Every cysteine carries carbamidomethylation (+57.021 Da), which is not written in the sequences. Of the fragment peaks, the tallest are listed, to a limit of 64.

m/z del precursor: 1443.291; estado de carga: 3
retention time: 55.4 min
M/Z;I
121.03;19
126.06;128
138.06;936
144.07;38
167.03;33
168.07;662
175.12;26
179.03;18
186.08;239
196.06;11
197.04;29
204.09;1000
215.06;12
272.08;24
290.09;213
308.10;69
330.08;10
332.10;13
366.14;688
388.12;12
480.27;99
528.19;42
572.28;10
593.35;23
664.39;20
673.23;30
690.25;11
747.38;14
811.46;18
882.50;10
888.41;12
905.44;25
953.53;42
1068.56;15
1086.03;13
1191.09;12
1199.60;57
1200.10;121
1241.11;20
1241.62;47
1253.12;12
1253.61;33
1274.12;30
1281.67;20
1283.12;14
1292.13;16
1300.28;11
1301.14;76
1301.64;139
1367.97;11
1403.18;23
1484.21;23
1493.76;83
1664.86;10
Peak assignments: 204.09 HexNAc oxonium | 138.06 HexNAc fragment oxonium | 366.14 HexHexNAc oxonium | 168.07 HexNAc-2H2O oxonium | 186.08 HexNAc-H2O oxonium | 290.09 NeuGc-H2O oxonium | 1301.64 Y1++ M+1 | 1200.10 Y0++ M+1 | 480.27 y(4)+ | 1493.76 y(14)+ | 1301.14 Y1++ | 308.10 NeuGc oxonium | 1199.60 Y0++ | 953.53 y(9)+ | 528.19 Hex2HexNAc oxonium | 144.07 HexNAc fragment oxonium | 175.12 y(1)+ | 905.44 b(9)+ | 593.35 y(5)+ | 1281.67 y(12)+ | 664.39 y(6)+ | 811.46 y(7)+ | 1068.56 y(10)+ | 747.38 y(14)++ | 1086.03 y(21)++ | 888.41 b(9)-NH3+ | 882.50 y(8)+
Best candidate: N(HexNAc4Hex5NeuGc1)ISEGFSGIPDNVDAAFALPAHR, 90%
Calculated mass: 4326.8433 Da; Explained intensity: 88%; Backbone bonds with an ion: 11 of 22; From protein: Vitronectin (Vtn, P29788)

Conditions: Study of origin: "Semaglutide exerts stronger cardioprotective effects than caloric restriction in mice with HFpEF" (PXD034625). Taxon: Mus musculus. Sample conditions: material: blood plasma. Proteins were subjected to digestion with trypsin. Peptide fragmentation: HCD.